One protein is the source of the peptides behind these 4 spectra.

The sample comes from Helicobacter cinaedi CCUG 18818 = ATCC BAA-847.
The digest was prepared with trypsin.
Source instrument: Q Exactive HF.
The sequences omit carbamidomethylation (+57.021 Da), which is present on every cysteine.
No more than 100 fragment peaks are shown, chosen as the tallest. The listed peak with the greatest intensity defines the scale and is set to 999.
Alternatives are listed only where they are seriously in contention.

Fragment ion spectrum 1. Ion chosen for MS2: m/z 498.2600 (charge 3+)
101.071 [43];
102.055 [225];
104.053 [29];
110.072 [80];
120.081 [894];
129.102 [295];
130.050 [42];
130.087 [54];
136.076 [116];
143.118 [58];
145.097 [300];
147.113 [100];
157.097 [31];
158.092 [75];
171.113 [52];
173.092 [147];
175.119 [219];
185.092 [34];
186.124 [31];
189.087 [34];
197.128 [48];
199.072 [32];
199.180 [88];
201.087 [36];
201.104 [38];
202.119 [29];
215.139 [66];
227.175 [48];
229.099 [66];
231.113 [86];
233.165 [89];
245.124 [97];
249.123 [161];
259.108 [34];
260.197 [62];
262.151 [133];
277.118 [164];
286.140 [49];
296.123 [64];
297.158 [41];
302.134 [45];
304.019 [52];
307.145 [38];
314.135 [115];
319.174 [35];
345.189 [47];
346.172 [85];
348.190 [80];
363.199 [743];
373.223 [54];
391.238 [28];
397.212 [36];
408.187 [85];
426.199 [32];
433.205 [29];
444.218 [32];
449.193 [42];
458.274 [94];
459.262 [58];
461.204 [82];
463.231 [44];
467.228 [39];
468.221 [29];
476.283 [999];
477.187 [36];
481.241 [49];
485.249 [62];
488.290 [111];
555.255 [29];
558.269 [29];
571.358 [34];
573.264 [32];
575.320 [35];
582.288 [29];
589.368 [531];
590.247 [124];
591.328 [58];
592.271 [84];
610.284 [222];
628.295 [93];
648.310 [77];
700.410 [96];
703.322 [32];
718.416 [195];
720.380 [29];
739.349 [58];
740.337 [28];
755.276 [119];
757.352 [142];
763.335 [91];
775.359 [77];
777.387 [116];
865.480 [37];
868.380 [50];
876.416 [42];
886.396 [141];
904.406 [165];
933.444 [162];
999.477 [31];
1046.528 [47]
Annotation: 175.119 [y(1) +R], 262.151 [y(2) +S], 363.199 [y(3) +T], 476.283 [y(4) +L], 589.368 [y(5) +I], 718.416 [y(6) +E], 865.480 [y(7) +F], 628.295 [b(6)], 775.359 [b(7) +F], 904.406 [b(8) +E], 158.092 [y(1)-17], 245.124 [y(2)-17], 345.189 [y(3)-18], 346.172 [y(3)-17], 458.274 [y(4)-18], 571.358 [y(5)-18], 297.158 [b(3)-18], 481.241 [b(5)-18], 610.284 [b(6)-18], 757.352 [b(7)-18], 886.396 [b(8)-18], 999.477 [b(9)-18], 102.055 [a(1)], 157.097 [PS-28 internal], 185.092 [PS internal], 186.124 [GK internal], 189.087 [TS internal], 197.128 [LT-18 internal], 199.180 [IL-28 internal], 215.139 [LT internal], 227.175 [IL internal], 249.123 [EF-28 internal], 259.108 [EF-18 internal], 277.118 [EF internal], 296.123 [PSE-18 internal], 314.135 [PSE internal], 461.204 [PSEF internal], 590.247 [PSEFE internal], 120.081 [Imm-F]
Possible peptides:
1. EGKPSEFEILTSR (99%)
Looks chimeric with: TAEFLGLDYHNSK (3+), giving 147.113 [y(1)], 173.092 [b(2)], 302.134 [b(3)], 348.190 [y(3)], 485.249 [y(4)], 648.310 [y(5)], 763.335 [y(6)], 876.416 [y(7)], 933.444 [y(8)], 1046.528 [y(9)]

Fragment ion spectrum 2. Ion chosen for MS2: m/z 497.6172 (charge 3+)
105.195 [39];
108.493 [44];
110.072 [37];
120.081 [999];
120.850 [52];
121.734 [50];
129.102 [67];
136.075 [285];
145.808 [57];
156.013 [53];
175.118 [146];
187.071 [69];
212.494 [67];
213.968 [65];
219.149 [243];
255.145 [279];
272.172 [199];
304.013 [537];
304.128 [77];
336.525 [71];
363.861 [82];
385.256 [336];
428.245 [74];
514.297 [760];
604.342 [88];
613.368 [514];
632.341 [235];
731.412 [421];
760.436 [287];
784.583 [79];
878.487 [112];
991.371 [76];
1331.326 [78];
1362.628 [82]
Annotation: 175.118 [y(1) +R], 272.172 [y(2) +P], 385.256 [y(3) +L], 514.297 [y(4) +E], 613.368 [y(5) +V], 760.436 [y(6) +F], 428.245 [b(4)], 632.341 [b(6) +FG], 731.412 [b(7) +V], 878.487 [b(8) +F], 255.145 [y(2)-17], 604.342 [a(6)], 187.071 [AD internal], 120.081 [Imm-F]
Possible peptides:
1. KIADFGVFVELPR (99%)

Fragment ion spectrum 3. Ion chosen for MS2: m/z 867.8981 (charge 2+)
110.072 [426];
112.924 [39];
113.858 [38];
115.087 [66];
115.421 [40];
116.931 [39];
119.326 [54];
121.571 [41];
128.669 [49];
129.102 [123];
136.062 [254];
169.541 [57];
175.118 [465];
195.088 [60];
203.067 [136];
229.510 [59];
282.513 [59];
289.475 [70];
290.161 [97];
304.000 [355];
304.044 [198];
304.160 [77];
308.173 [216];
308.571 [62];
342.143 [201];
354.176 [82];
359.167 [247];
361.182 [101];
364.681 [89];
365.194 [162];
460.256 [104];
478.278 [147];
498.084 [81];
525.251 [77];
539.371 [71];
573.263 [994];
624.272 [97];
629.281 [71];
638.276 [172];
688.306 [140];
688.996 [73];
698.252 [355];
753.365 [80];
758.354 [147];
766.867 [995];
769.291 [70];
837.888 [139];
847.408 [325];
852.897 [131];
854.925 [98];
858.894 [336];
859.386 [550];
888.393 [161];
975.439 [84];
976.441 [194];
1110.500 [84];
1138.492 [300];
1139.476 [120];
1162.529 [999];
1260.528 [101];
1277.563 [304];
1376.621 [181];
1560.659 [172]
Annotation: 175.118 [y(1) +R], 304.160 [y(2) +E], 361.182 [y(3) +G], 460.256 [y(4) +V], 847.408 [y(7) +SYH], 976.441 [y(8) +E], 1162.529 [y(9) +W], 1277.563 [y(10) +D], 1376.621 [y(11) +V], 766.867 [y(12)^2 +R], 203.067 [b(2) +SD], 359.167 [b(3) +R], 573.263 [b(5) +VD], 888.393 [b(7) +WE], 1138.492 [b(9) +SY], 638.276 [b(10)^2 +H], 1560.659 [b(13) +VGE], 1260.528 [y(10)-17], 758.354 [y(12)-17^2], 342.143 [b(3)-17], 858.894 [precursor-18^2], 859.386 [precursor-17^2], 110.072 [Imm-H]
Possible peptides:
1. SDRVDWESYHVGER (99%)

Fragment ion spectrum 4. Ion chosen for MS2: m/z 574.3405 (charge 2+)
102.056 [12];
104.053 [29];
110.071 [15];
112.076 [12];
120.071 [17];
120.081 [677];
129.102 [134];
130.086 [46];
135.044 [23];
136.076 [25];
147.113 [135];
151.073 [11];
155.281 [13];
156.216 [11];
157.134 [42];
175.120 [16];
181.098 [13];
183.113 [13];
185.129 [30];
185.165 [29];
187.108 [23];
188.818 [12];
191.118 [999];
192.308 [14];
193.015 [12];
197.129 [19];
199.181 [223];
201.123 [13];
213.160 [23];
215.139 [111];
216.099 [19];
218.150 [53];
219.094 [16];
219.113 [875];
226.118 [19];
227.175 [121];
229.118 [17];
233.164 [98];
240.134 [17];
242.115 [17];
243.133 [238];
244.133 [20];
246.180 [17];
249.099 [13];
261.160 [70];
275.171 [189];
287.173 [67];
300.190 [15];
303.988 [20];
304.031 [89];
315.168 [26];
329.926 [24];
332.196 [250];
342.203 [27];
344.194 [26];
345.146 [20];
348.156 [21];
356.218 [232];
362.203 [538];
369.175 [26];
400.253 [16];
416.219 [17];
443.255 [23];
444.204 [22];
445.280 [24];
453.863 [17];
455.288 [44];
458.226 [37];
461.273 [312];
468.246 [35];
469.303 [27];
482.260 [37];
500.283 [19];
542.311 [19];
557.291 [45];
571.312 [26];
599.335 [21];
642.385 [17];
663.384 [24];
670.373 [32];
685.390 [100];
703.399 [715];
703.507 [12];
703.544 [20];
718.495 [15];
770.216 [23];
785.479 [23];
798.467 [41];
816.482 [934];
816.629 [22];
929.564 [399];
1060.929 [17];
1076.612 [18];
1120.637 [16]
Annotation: 147.113 [y(1) +K], 218.150 [y(2) +A], 275.171 [y(3) +G], 362.203 [y(4) +S], 461.273 [y(5) +V], 703.399 [y(7) +EI], 816.482 [y(8) +L], 929.564 [y(9) +I], 219.113 [b(2) +AF], 332.196 [b(3) +I], 445.280 [b(4) +L], 129.102 [y(1)-18], 130.086 [y(1)-17], 201.123 [y(2)-17], 344.194 [y(4)-18], 685.390 [y(7)-18], 798.467 [y(8)-18], 191.118 [a(2)], 185.165 [IV-28 internal], 187.108 [VS internal], 199.181 [IL-28 internal], 213.160 [IV internal], 215.139 [LE-28 internal], 216.099 [SGA internal], 227.175 [IL internal], 233.164 [FI-28 internal], 243.133 [LE internal], 261.160 [FI internal], 300.190 [IVS internal], 315.168 [VSGA internal], 342.203 [EIV internal], 356.218 [ILE internal], 455.288 [LEIV internal], 469.303 [ILEI internal], 102.056 [Imm-E], 120.081 [Imm-F]
Possible peptides:
1. AFILEIVSGAK (99%)

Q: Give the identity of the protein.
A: Polyribonucleotide nucleotidyltransferase (pnp, A0AAI8MHJ3).

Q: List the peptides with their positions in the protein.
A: EGKPSEFEILTSR (78-90), AFILEIVSGAK (615-625), SDRVDWESYHVGER (626-639), KIADFGVFVELPR (646-658).

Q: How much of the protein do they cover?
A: Sequence coverage: 51/704 residues, 7%.